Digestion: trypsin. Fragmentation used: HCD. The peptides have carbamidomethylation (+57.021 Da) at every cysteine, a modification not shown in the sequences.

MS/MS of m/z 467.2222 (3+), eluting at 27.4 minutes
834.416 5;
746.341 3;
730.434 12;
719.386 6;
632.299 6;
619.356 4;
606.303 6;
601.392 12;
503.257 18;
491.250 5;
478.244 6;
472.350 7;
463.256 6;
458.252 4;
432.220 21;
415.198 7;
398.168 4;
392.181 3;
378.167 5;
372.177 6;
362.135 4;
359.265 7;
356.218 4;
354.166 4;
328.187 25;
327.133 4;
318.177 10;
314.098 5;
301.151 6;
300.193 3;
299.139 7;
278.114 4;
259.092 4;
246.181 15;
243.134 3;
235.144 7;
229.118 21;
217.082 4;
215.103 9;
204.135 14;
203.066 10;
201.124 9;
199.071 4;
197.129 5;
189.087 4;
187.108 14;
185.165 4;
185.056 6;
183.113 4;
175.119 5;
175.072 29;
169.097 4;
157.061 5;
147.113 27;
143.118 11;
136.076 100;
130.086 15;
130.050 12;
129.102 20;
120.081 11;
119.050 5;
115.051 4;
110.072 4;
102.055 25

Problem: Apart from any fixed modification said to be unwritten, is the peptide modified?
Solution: No, none to report.

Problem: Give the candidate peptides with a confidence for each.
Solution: IDVYYNEANNGK - very high, 99%

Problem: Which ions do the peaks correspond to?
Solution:
136.076 imm(Y)
147.113 y1
102.055 imm(E)
328.187 b3
229.118 b2
432.220 y4
129.102 y1-H2O
503.257 y5
130.086 y1-NH3
204.135 y2
187.108 y2-NH3
318.177 y3
201.124 a2
215.103 int DV
299.139 int YY-CO
415.198 y4-NH3
632.299 y6
301.151 y3-NH3
463.256 a4
378.167 int DVY
491.250 b4
327.133 int YY
278.114 int YN
746.341 y7
300.193 a3

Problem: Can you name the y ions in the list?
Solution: y1, y2, y3, y4, y5, y6 and y7.